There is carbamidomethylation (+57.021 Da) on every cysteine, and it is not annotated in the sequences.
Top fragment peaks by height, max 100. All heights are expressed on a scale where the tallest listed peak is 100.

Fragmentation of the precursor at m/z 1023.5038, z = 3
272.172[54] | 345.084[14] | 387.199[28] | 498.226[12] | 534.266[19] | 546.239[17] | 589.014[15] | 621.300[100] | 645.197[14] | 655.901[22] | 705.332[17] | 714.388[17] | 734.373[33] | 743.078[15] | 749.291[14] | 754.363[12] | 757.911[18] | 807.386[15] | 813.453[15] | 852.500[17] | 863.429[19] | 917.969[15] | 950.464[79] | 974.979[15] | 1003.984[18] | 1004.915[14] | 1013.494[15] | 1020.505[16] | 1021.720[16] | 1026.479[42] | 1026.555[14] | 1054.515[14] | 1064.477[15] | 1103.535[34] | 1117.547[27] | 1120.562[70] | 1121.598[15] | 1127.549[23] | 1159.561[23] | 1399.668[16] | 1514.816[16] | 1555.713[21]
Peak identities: 272.172 [y2 +PR]; 387.199 [y3 +D]; 534.266 [y4 +F]; 621.300 [y5 +S]; 734.373 [y6 +L]; 863.429 [y7 +E]; 950.464 [y8 +S]; 1120.562 [y10 +GL]; 1514.816 [y14]; 757.911 [y14++]; 974.979 [b16++]; 1103.535 [b19++ +GLS]
Possible sequences:
1) FLESDEHLYSWFPLLAGLSELSFDPR 0.90
Modifications: none
Chemical formula: C145H206N32O42
Error: -2.3 ppm
Backbone bonds with an ion: 9 of 25
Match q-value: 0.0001
Precursor neutral mass: 3067.490 Da
Stretches of unproven order: F1-F12, P13-A16, G17-L18, P25-R26

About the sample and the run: The biological source of the sample is Arabidopsis thaliana. Peptides were produced with trypsin as the protease. The instrument was maXis.